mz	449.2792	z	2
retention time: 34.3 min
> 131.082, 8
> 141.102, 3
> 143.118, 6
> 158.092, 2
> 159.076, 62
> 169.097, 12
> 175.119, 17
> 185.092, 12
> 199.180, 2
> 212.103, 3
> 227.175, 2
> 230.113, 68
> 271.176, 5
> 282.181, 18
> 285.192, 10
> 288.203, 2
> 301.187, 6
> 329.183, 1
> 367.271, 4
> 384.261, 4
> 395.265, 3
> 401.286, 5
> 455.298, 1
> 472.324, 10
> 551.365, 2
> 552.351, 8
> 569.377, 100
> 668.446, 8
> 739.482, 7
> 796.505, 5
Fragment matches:
m/z 175.119: y1
m/z 288.203: y2
m/z 401.286: y3
m/z 472.324: y4
m/z 569.377: y5
m/z 285.192: y5++
m/z 668.446: y6
m/z 739.482: y7
m/z 796.505: y8
m/z 159.076: b2
m/z 230.113: b3
m/z 329.183: b4
m/z 158.092: y1-NH3
m/z 271.176: y2-NH3
m/z 384.261: y3-NH3
m/z 455.298: y4-NH3
m/z 552.351: y5-NH3
m/z 212.103: b3-H2O
m/z 131.082: a2
m/z 301.187: a4
m/z 141.102: int. PA-CO
m/z 169.097: int. PA
m/z 199.180: int. LI-CO
m/z 227.175: int. LI
m/z 282.181: int. PAL
m/z 395.265: int. PALI
ID: TGAVPALIR
Probability correct: 0.99
Calculated monoisotopic mass: 896.5444 Da; Precursor neutral mass: 896.544 Da

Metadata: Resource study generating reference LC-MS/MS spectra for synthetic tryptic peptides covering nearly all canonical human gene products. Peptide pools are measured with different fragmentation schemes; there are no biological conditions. Sample details: run type: standard. Fragmentation type: HCD. The sample consists of synthetic peptides.